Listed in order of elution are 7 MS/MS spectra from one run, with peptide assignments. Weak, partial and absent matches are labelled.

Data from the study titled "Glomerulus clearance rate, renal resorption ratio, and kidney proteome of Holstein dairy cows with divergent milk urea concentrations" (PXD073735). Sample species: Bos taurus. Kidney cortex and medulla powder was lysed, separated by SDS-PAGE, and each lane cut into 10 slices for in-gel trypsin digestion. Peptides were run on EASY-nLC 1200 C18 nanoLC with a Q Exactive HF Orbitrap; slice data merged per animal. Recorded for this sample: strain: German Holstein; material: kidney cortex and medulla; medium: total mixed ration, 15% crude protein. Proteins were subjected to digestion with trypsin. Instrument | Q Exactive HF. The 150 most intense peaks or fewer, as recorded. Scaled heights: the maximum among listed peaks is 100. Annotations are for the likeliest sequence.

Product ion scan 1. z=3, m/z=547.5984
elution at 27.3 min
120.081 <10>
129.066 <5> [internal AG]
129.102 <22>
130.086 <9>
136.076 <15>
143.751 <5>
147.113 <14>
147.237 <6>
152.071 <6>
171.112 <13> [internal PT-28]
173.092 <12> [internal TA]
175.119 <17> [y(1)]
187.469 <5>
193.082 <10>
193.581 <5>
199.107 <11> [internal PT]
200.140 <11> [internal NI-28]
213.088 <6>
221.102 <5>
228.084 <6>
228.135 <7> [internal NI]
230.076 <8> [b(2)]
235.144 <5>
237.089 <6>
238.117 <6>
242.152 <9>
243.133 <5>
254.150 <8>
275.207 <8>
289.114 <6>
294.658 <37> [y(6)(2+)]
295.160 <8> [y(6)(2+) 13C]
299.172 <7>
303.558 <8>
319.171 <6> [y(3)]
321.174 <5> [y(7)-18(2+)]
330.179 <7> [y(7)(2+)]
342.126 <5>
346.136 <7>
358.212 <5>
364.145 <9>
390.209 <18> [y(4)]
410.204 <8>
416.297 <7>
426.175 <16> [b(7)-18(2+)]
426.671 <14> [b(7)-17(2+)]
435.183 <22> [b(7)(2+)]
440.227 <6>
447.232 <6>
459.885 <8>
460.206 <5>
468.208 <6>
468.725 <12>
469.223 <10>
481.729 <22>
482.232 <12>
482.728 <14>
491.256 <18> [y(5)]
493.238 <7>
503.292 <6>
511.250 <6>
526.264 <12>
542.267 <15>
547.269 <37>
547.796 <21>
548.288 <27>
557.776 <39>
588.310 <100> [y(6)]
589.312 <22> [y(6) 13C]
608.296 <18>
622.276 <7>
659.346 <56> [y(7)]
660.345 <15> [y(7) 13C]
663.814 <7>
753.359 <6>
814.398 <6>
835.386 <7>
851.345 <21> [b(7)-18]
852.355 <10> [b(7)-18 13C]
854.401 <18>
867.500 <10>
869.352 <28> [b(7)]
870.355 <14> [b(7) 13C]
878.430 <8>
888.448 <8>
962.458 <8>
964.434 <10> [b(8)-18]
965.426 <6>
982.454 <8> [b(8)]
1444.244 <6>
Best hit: N(+0.98)NIHC(+71.04)NTIAPTAGSR
Posterior probability: 60%
Alternatives: NN(+0.98)IHC(+71.04)NTIAPTAGSR (confidence 40%)
Too few site-determining ions to place the modification firmly.

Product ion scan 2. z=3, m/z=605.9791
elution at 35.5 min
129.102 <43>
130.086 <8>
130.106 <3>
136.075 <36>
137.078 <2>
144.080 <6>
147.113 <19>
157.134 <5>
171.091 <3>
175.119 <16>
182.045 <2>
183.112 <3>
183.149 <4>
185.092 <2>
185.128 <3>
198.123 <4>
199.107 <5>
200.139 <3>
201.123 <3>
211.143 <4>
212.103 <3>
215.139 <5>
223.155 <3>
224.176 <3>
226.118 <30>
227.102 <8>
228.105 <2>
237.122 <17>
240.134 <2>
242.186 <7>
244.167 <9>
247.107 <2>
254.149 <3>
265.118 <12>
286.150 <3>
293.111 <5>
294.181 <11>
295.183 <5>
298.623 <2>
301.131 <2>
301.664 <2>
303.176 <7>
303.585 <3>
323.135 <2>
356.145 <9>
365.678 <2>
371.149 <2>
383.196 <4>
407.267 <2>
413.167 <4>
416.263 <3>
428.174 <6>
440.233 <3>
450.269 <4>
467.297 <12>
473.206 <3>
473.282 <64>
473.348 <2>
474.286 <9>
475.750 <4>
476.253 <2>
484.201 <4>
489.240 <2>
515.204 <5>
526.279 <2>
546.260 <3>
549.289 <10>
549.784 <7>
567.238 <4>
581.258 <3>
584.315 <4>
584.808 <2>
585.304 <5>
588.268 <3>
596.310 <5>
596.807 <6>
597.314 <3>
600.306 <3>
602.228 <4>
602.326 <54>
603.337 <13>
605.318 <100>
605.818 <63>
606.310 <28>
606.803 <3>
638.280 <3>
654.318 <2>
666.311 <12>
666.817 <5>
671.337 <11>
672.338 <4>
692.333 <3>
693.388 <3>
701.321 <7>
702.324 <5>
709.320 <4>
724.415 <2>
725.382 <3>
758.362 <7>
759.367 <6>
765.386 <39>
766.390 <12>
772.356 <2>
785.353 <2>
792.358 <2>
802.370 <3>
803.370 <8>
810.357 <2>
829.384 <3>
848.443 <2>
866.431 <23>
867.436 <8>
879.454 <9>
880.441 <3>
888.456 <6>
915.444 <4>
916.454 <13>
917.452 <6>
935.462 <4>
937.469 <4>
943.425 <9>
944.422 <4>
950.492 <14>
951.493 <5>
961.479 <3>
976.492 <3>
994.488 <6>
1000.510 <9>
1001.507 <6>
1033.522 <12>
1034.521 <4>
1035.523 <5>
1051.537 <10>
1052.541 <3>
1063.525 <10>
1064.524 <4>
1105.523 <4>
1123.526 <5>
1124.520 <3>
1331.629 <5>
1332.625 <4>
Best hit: no confident match

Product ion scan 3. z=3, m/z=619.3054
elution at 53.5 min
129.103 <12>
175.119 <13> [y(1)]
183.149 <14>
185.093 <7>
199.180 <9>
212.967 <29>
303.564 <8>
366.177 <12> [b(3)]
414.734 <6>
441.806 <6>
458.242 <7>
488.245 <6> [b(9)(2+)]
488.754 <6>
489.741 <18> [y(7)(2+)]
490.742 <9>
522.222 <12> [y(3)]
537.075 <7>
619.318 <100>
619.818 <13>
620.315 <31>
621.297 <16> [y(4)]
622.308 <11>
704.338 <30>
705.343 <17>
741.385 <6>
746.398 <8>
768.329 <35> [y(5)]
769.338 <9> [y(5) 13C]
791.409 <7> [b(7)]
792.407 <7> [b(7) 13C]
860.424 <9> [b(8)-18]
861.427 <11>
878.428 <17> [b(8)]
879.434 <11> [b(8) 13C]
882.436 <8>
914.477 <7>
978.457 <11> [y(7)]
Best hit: VEHPSLQSPIM(+15.99)VEW(+31.99)R
Posterior probability: 85%
Alternatives: something unlisted (confidence 15%)
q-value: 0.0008

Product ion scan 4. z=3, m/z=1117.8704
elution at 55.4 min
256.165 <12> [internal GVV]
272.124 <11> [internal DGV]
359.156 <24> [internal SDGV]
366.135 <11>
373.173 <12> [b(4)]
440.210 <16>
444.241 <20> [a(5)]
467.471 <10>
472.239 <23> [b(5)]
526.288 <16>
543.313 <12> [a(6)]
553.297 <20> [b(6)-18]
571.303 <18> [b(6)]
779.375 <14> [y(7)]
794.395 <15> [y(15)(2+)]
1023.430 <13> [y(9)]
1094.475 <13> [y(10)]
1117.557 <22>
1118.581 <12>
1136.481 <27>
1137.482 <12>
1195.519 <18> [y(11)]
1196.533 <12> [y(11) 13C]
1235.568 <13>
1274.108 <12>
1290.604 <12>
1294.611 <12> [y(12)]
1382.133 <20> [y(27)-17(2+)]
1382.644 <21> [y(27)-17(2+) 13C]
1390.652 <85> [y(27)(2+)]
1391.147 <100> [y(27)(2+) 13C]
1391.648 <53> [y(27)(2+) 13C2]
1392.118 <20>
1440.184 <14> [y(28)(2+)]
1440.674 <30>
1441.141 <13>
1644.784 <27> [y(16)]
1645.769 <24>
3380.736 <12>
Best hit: LSDGVVPSQGNIEHSADGPPVVTAEDTSLEDSK as its M+1 isotope
Posterior probability: 90%
Alternatives: -
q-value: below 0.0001
From protein: Ankyrin 3 (ANK3, A0AAA9TB66)

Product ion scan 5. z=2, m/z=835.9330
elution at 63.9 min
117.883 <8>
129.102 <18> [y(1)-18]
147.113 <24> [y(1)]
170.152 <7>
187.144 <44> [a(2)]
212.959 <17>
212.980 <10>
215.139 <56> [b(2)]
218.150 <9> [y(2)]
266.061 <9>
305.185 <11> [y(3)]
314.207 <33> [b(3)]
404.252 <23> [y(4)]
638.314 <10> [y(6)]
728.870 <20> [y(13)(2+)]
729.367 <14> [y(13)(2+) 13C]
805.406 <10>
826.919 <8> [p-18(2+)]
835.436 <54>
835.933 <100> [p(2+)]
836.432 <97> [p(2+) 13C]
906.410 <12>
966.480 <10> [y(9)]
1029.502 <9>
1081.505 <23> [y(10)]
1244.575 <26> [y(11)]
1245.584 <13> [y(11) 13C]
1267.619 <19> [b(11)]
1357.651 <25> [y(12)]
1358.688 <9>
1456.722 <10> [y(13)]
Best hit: TIVLYDTNLPDVSAK, carrying a sodium ion in place of a proton (+21.982 Da) at an undetermined site
Posterior probability: 90%
Alternatives: -
From protein: Ketohexokinase (Fructokinase) (KHK, Q0II75)

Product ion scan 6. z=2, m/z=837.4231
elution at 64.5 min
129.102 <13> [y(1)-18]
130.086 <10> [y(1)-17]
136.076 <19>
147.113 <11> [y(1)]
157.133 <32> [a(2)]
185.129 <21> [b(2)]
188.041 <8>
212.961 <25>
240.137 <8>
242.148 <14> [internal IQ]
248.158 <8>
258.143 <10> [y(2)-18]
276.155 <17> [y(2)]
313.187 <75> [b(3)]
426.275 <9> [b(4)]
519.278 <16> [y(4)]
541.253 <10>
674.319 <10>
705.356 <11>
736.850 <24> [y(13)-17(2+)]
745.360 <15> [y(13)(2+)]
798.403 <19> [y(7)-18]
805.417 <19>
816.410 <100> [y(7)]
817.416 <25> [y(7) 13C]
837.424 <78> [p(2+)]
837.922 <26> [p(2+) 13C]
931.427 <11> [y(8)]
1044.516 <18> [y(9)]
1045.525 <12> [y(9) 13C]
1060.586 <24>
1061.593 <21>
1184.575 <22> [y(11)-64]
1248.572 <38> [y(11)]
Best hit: AIQLGM(+15.99)LDPAEKDEK
Posterior probability: 99%
Alternatives: -
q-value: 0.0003

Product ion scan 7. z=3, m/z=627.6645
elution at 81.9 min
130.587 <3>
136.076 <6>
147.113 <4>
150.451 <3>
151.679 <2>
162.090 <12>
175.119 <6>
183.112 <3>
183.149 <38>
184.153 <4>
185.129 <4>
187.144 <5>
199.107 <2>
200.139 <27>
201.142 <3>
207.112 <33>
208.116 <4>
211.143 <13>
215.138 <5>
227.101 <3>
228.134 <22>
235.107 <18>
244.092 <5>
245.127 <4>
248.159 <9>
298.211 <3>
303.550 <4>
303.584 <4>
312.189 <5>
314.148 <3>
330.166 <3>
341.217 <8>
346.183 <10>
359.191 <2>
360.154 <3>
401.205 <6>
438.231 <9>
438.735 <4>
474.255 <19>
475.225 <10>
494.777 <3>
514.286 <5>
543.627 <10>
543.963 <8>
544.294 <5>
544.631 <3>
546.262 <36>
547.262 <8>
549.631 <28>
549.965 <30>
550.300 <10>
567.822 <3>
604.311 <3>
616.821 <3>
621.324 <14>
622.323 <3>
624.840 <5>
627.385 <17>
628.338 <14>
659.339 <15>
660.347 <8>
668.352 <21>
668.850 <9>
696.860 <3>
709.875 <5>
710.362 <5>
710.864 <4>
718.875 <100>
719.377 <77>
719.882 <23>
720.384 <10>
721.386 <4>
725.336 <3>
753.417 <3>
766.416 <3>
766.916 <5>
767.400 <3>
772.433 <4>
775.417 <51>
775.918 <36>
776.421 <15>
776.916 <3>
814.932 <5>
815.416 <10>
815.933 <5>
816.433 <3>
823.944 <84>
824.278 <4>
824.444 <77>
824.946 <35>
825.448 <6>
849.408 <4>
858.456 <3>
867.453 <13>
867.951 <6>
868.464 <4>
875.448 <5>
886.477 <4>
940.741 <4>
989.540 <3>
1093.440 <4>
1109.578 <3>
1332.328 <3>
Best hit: no reliable match